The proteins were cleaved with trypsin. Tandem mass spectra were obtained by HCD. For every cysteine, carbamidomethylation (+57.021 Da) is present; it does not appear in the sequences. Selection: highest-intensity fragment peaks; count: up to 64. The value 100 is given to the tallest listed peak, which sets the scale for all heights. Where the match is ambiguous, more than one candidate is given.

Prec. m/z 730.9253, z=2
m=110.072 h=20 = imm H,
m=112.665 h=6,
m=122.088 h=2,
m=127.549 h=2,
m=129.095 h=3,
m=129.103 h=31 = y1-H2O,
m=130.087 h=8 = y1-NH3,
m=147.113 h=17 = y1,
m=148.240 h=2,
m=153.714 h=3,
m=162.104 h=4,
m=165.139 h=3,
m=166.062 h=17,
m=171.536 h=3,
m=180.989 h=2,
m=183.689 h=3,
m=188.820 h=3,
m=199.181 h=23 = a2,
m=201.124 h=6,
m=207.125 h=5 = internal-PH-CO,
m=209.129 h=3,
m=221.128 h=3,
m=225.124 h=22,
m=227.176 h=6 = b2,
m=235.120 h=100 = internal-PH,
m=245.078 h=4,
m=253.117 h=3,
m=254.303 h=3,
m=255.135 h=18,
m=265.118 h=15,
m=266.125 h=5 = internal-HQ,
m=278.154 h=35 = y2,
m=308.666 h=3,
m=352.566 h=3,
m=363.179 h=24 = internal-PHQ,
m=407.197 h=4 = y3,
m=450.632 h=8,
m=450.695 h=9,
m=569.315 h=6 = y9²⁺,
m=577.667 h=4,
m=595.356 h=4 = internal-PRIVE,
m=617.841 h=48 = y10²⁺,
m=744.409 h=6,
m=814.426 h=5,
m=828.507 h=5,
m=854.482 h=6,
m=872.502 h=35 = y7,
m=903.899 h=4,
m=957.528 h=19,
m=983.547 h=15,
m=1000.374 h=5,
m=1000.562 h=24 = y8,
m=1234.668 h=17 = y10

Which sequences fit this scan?
LLPHQPRIVEMK
Conf.: 99%
Other possibilities: -

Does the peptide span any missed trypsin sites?
Number missed: 1, directly after R7.

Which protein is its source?
Na(+)/H(+) exchange regulatory cofactor NHE-RF3 (PDZK1, Q5T2W1), residues 236 to 247 (shared; other genes: 1).